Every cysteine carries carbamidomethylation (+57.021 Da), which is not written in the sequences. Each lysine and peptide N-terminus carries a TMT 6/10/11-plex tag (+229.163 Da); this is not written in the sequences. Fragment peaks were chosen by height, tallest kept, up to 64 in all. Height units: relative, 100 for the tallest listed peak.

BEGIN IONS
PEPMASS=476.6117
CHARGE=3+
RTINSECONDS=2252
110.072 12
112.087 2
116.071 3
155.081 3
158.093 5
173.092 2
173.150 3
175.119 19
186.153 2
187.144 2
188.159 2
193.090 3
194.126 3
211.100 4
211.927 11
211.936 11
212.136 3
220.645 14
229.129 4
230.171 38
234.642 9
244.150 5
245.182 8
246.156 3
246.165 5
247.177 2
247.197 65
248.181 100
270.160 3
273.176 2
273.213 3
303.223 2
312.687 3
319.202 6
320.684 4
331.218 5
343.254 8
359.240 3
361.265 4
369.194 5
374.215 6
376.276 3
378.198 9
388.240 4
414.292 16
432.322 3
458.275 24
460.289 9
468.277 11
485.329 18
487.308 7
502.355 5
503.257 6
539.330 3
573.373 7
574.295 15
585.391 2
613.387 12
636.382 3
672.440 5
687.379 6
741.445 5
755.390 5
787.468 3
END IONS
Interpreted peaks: y1 (175.119), y3 (374.215), y4 (503.257), y5 (574.295), y6 (687.379), b1 (343.254), b2 (414.292), b3 (485.329), b4 (613.387), b5 (741.445), y1-NH3 (158.093), a4 (585.391), immonium R-NH3 (112.087), tag ion (230.171)
Best candidate: IAAQQLAEAQR - confident
Chemical formula: C58[13C]4H107N18[15N]O19
Theoretical neutral mass: 1426.8095 Da
Error: +2.6 ppm
Matched intensity: 27%
Bonds covered: 9 of 10
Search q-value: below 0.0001
Order taken from the database: A9-Q10

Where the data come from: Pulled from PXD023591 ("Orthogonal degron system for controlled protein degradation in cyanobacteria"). Source organism: Synechococcus elongatus PCC 7942 = FACHB-805. Experimental condition: strain: PCC 7942; method: TMT labelling, nanoLC-MS/MS Q Exactive HF-X, HCD DDA; mixed conditions: uninduced, 2 h induced, 4 h induced degron system (3 replicates each). Proteolysis was carried out with trypsin.